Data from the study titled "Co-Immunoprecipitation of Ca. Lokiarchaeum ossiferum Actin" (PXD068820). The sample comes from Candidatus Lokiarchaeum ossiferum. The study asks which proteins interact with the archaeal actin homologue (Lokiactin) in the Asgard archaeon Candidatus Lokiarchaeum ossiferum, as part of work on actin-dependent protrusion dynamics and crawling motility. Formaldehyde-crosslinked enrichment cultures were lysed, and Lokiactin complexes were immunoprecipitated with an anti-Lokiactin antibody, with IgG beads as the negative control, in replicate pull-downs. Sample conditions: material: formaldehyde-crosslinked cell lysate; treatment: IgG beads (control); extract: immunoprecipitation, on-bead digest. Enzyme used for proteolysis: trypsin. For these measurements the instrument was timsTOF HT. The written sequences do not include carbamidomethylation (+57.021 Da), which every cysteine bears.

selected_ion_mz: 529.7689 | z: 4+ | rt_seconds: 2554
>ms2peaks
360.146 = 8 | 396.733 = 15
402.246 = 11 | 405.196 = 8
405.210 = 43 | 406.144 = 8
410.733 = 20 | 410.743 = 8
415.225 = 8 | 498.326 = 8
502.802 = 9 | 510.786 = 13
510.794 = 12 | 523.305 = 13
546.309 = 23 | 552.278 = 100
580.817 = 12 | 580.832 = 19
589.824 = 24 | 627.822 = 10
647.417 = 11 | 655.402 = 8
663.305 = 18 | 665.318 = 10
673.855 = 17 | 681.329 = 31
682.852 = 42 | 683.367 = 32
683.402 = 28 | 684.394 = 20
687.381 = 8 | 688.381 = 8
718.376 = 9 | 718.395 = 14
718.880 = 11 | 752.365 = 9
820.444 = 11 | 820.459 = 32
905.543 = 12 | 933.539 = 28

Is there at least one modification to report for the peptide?
No.

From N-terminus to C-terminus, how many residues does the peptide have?
Number of residues: 18.

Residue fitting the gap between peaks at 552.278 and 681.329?
The gap amounts to 129.051; the matching residue is glutamate (E) at residue mass 129.043.

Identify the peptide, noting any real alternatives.
RVQLWHISASEGAEFTER (0.99)

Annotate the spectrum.
| m/z | ion |
|---|---|
| 405.196 | y7^2+ |
| 405.210 | y3 |
| 410.733 | b6^2+ |
| 510.794 | b8^2+ |
| 546.309 | b9^2+ |
| 552.278 | y4 |
| 580.817 | b10-18^2+ |
| 589.824 | b10^2+ |
| 655.402 | a5 |
| 663.305 | y5-18 |
| 673.855 | b12-18^2+ |
| 681.329 | y5 |
| 682.852 | b12^2+ |
| 683.402 | b5 |
| 718.376 | b13^2+ |
| 718.880 | b13^2+ M+1 |
| 752.365 | y6 |
| 820.459 | b6 |
| 905.543 | a7 |
| 933.539 | b7 |

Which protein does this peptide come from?
F420-non-reducing hydrogenase vhc iron-sulfur subunit D (NEF87_002029, A0ABY6HQH3), residues 103 to 120.

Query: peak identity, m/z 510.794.
Ion b8^2+ is the peak at m/z 510.794: the first 8 residues (RVQLWHIS), charge 2+.

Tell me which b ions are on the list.
b5, b6, b7, b8, b9, b10, b12 and b13.

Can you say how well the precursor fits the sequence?
The calculated value is m/z 529.7697, and the resulting error is -1.5 ppm.